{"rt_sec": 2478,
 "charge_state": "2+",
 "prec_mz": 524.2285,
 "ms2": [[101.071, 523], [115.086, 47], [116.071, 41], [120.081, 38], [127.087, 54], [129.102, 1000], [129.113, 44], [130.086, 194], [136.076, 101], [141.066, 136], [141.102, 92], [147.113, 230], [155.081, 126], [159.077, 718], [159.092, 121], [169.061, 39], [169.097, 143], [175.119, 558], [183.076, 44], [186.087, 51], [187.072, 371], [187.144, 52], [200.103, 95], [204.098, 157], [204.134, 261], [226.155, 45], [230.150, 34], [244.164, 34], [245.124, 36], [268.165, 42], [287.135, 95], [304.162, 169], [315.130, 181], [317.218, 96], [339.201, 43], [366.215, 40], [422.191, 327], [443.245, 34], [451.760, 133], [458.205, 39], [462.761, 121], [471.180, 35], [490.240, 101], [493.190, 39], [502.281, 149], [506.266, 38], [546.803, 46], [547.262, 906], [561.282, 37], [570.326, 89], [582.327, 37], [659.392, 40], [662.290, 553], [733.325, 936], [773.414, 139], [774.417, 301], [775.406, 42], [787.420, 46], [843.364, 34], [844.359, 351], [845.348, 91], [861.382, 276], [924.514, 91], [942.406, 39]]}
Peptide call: DAQADGWER
How sure: firm
Other possibilities: none found
Molecular formula: C43H62N14O17; Monoisotopic mass: 1046.4417 Da; Precursor error: +0.7 ppm; Backbone bonds with an ion: 7 of 8; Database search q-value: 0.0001; Residues the ladder does not order: D1-A2
Fragment annotation: y6 at 733.325, y4 at 547.262, a2 at 159.077, y1 at 175.119, y5 at 662.290, imm(Q) at 101.071, b2 at 187.072, y7-NH3 at 844.359, y7-H2O++ at 422.191, y7 at 861.382, b3 at 315.130, y2 at 304.162, imm(W) at 159.092, y3 at 490.240, int(AQ) at 200.103, a3 at 287.135, imm(R) at 129.113, b2-H2O at 169.061, y8-NH3++ at 458.205

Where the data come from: Proteins were cut into peptides with trypsin. Measurements were performed with Q Exactive as the instrument.